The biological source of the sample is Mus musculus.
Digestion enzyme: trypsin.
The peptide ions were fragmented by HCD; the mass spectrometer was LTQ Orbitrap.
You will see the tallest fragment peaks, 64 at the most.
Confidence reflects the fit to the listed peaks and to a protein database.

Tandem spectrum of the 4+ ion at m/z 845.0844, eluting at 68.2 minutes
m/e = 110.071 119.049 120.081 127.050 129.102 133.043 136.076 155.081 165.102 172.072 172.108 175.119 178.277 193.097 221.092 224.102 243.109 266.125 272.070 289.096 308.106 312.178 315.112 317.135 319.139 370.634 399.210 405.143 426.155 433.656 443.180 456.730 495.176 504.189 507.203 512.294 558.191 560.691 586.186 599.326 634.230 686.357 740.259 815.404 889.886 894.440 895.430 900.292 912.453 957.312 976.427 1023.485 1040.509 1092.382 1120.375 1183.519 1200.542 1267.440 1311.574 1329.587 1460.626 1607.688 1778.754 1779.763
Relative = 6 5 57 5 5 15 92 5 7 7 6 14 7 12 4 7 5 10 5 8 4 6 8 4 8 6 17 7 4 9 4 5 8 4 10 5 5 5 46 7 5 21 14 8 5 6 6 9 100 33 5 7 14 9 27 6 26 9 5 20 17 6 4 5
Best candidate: HQC[+57.0215]C[+57.0215]PGC[+57.0215]GYFC[+57.0215]TAGNFMEC[+57.0215]QPESSISHR - 0.99
Molecular formula: C137H201N43O46S6
Calculated mass: 3376.3035 Da
Precursor error: +1.5 ppm
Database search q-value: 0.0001
Protein: Histone-lysine N-methyltransferase EHMT1 (Ehmt1, Q5DW34)
Position in protein: 585-612
Precursor neutral mass: 3376.308 Da
Order taken from the database: H1-Q2, P5-G6, C11-A13, G14-N15
Ion assignments:
| m/z | ion |
|---|---|
| 175.119 | y1 |
| 312.178 | y2 |
| 399.210 | y3 |
| 512.294 | y4 |
| 599.326 | y5 |
| 686.357 | y6 |
| 815.404 | y7 |
| 912.453 | y8 |
| 456.730 | y8^2 |
| 1040.509 | y9 |
| 1200.542 | y10 |
| 1329.587 | y11 |
| 1460.626 | y12 |
| 1607.688 | y13 |
| 1778.754 | y15 |
| 889.886 | y15^2 |
| 266.125 | b2 |
| 426.155 | b3 |
| 586.186 | b4 |
| 740.259 | b6 |
| 370.634 | b6^2 |
| 900.292 | b7 |
| 957.312 | b8 |
| 1120.375 | b9 |
| 560.691 | b9^2 |
| 1267.440 | b10 |
| 634.230 | b10^2 |
| 894.440 | y8-H2O |
| 895.430 | y8-NH3 |
| 1023.485 | y9-NH3 |
| 1183.519 | y10-NH3 |
| 1311.574 | y11-H2O |
| 558.191 | a4 |
| 1092.382 | a9 |
| 155.081 | PG internal |
| 172.072 | GN internal |
| 193.097 | GY-CO internal |
| 221.092 | GY internal |
| 243.109 | AGN internal |
| 289.096 | QC[+57.0215] internal |
| 308.106 | FC[+57.0215] internal |
| 315.112 | C[+57.0215]PG internal |
| 319.139 | GNF internal |
| 110.071 | imm. H |
| 120.081 | imm. F |
| 133.043 | imm. C(cam) |
| 136.076 | imm. Y |
| 1779.763 | y15 M+1 |